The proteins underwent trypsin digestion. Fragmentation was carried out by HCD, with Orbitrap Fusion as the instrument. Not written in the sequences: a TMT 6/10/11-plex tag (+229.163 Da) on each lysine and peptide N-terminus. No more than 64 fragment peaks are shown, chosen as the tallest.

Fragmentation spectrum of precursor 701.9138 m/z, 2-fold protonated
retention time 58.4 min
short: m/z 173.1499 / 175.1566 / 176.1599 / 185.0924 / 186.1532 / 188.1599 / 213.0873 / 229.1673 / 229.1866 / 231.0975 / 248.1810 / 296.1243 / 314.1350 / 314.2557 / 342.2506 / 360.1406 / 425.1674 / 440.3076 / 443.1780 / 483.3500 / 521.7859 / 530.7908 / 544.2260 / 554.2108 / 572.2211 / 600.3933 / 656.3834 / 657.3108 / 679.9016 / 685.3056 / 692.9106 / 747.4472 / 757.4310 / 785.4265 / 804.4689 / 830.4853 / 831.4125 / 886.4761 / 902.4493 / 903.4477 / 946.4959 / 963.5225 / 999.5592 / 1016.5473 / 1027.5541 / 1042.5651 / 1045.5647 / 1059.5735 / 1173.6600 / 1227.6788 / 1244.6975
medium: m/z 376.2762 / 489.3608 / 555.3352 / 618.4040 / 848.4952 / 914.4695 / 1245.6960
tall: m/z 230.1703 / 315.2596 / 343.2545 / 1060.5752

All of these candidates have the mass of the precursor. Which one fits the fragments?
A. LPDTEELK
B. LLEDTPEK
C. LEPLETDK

A (LPDTEELK). Matched fragment ions of the b and y series: 15 for A, 5 for B and 5 for C.

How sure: high
Fragment annotation: 185.0924 -> internal PD-CO | 213.0873 -> internal PD | 230.1703 -> cleaved tag | 231.0975 -> internal TE | 296.1243 -> internal PDT-H2O | 314.1350 -> internal PDT | 315.2596 -> a1 | 343.2545 -> b1 | 360.1406 -> internal TEE | 376.2762 -> y1 | 440.3076 -> b2 | 443.1780 -> internal PDTE | 489.3608 -> y2 | 521.7859 -> y7-H2O 2+ | 530.7908 -> y7 2+ | 555.3352 -> b3 | 572.2211 -> internal PDTEE | 600.3933 -> y3-H2O | 618.4040 -> y3 | 656.3834 -> b4 | 685.3056 -> internal PDTEEL | 692.9106 -> precursor-H2O 2+ | 747.4472 -> y4 | 757.4310 -> a5 | 785.4265 -> b5 | 830.4853 -> y5-H2O | 848.4952 -> y5 | 886.4761 -> a6 | 914.4695 -> b6 | 946.4959 -> y6-NH3 | 963.5225 -> y6 | 999.5592 -> a7 | 1027.5541 -> b7 | 1042.5651 -> y7-H2O | 1060.5752 -> y7